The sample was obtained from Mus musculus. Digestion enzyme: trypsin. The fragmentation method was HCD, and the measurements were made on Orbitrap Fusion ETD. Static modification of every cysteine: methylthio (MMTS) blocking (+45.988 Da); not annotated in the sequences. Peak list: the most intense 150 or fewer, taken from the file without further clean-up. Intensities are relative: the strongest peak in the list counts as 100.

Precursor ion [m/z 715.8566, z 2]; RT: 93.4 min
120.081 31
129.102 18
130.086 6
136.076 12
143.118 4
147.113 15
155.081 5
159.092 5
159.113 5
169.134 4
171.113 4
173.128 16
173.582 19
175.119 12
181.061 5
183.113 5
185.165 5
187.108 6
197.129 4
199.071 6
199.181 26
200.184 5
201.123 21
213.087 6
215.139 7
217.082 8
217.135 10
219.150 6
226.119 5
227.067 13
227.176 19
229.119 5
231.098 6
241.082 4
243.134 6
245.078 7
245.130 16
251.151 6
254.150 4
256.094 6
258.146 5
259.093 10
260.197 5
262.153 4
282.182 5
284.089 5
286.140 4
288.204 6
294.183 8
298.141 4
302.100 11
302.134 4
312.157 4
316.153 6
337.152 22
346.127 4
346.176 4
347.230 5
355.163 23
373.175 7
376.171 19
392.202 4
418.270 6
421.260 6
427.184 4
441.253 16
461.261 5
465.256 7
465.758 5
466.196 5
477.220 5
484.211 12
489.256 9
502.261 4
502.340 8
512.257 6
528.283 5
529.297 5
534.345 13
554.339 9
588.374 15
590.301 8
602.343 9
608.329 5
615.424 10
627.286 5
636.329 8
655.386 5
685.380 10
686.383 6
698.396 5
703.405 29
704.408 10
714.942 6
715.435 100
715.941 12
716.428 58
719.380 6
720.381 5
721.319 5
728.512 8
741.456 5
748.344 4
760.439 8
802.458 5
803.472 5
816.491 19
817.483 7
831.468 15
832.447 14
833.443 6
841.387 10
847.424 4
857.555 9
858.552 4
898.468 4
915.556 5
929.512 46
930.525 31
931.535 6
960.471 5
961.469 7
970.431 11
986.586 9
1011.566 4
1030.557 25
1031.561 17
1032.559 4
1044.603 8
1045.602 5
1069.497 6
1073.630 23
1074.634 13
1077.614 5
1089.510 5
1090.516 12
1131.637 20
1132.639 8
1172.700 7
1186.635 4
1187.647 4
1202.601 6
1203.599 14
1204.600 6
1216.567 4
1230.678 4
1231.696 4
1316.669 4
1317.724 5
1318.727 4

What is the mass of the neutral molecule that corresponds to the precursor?
1429.699 Da, found by subtracting 1.00728 from the m/z and multiplying the difference by 2.

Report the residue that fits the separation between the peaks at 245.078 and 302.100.
The spacing comes out at 57.022. That corresponds to glycine (G), residue mass 57.021.

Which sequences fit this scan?
EDGVTPFMIFFK
Assignment confidence: 99%
Competing matches: none

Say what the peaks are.
y1: 147.11
y2: 294.18
y3: 441.25
y4: 554.34
y5: 685.38
y6: 832.45
y7: 929.51
y7++: 465.26
y8: 1030.56
y10: 1186.64
b2: 245.08
b3: 302.10
y1-H2O: 129.10
y1-NH3: 130.09
b2-H2O: 227.07
b3-H2O: 284.09
b5-H2O: 484.21
a2: 217.08
internal-GVT: 258.15
internal-TPF: 346.18
internal-DGVT: 373.18
internal-PFM: 376.17
internal-FMI: 392.20
internal-TPFM: 477.22
internal-PFMI: 489.26
internal-PFMIF: 636.33
immonium F: 120.08
y7++ iso1: 465.76
y5 iso1: 686.38
y6 iso1: 833.44
y8 iso1: 1031.56
y8 iso2: 1032.56
y10 iso1: 1187.65

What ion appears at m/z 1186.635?
The ion y10 accounts for m/z 1186.635: the last 10 residues (GVTPFMIFFK), charge 1+.

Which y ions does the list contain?
y1, y2, y3, y4, y5, y6, y7, y8 and y10.

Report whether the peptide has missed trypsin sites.
There are none.

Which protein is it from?
Translationally-controlled tumor protein (Tpt1, P63028), residues 153 to 164.